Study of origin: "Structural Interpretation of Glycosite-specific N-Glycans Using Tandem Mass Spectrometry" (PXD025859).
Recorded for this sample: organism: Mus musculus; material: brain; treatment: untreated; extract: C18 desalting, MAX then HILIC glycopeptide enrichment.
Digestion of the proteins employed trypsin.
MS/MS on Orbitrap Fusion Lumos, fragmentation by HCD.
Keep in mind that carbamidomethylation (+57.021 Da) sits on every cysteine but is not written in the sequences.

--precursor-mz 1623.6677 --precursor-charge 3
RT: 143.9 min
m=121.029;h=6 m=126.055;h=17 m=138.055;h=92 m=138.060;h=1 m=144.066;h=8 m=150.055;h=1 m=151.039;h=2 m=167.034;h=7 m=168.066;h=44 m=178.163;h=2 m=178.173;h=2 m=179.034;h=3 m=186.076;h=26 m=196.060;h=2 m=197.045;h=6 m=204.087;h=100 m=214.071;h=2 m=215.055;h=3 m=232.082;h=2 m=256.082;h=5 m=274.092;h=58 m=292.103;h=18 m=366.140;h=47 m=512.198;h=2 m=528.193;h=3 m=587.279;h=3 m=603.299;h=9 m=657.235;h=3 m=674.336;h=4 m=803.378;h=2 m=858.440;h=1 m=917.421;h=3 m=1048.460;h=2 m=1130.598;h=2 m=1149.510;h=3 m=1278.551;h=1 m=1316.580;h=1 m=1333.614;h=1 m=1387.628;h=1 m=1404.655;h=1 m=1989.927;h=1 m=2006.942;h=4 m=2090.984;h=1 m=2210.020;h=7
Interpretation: AVISMLNETMNEAPEETK carrying about 2862 Da of N-glycan of unsettled composition (0.90)
Observed mass: 4867.981 Da
Ion assignments: y5 (603.299); y6 (674.336); y7 (803.378); y8 (917.421); y9 (1048.460); y10 (1149.510); y11 (1278.551); b8 (858.440); b12 (1333.614); b13 (1404.655); b12-NH3 (1316.580); b13-NH3 (1387.628); HexNAc fragment (138.055); HexNAc fragment (144.066); HexNAc-2H2O (168.066); HexNAc-H2O (186.076); HexNAc (204.087); NeuAc-H2O (274.092); NeuAc (292.103); HexHexNAc (366.140); HexHexNAcFuc (512.198); Hex2HexNAc (528.193); HexHexNAcNeuAc (657.235); Y0 (2006.942); Y1 (2210.020)